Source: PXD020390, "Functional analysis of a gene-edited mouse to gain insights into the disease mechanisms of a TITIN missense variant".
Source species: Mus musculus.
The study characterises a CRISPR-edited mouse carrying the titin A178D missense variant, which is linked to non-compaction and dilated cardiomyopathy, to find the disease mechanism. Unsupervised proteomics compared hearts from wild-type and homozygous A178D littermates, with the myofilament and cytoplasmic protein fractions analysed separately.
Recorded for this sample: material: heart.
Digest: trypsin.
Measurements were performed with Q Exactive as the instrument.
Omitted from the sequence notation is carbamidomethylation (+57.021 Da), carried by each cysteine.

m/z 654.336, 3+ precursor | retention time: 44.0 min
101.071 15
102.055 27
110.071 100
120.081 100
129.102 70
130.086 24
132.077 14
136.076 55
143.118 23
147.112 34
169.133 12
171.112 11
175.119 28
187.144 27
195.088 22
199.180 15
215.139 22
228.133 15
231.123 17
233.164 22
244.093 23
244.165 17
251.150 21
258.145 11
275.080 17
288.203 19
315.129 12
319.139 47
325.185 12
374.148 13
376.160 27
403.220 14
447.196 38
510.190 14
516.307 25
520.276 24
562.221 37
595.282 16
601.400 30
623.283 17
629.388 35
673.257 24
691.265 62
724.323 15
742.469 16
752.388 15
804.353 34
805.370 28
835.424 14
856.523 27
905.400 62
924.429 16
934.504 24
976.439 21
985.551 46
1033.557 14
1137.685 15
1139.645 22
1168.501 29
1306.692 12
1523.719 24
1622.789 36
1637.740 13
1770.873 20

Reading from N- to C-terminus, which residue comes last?
It is tyrosine (Y).

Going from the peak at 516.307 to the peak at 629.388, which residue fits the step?
gap=113.081; residue=leucine or isoleucine (L/I); residue mass=113.084

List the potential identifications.
KHHLIINEATLEDAGHY
Assignment confidence: almost certain, 99%
Competing matches: n/a

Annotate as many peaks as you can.
immonium E 102.06; immonium H 110.07; immonium Y 136.08; int. TL-CO 187.14; int. GH 195.09; int. TL 215.14; int. IN 228.13; int. NE 244.09; int. HL 251.15; int. NEA 315.13; y2 319.14; y3 376.16; b3 403.22; y4 447.20; b4 516.31; y5 562.22; b5 629.39; y6-H2O 673.26; y6 691.27; b6 742.47; y7 804.35; b7 856.52; y8 905.40; y9 976.44; b8 985.55; b10-H2O 1139.65

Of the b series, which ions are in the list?
b3, b4, b5, b6, b7 and b8.

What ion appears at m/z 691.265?
The signal at m/z 691.265 is annotated y6: the last 6 residues (EDAGHY), charge 1+.

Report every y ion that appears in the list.
y2, y3, y4, y5, y6, y7, y8 and y9.

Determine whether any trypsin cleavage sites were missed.
Count: 1. Location: after K1.